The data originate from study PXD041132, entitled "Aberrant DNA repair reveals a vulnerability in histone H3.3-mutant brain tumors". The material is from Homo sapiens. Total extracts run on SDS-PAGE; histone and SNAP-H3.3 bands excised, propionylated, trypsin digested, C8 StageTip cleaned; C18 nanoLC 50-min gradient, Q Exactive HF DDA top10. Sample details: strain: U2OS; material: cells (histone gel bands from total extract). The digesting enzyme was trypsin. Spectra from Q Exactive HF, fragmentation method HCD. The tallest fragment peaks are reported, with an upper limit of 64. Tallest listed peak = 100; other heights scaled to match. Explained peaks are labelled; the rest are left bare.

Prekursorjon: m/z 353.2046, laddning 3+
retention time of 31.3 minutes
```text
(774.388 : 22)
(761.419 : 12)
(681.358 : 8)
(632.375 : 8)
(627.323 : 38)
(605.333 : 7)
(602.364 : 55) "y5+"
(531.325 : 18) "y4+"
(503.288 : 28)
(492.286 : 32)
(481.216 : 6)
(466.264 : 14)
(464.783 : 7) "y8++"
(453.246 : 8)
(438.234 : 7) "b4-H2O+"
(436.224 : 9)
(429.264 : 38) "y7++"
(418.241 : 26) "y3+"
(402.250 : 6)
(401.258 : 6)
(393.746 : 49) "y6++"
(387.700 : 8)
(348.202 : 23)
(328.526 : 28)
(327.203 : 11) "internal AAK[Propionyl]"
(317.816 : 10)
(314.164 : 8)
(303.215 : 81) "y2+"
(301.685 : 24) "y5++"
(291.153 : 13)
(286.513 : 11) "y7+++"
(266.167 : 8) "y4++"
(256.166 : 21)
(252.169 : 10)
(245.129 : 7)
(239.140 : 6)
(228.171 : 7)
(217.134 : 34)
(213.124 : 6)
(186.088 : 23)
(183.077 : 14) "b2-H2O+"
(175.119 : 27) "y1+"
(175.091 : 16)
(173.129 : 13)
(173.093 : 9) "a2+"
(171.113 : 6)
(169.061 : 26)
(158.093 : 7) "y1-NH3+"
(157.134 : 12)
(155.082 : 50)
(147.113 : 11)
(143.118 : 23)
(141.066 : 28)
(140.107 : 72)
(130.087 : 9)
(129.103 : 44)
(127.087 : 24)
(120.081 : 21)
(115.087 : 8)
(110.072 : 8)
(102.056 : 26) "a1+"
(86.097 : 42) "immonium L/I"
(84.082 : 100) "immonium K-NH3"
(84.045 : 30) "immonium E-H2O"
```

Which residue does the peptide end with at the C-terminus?
The residue is arginine (R).

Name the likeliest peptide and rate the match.
EAAK[Propionyl]ALDKR, probability 90%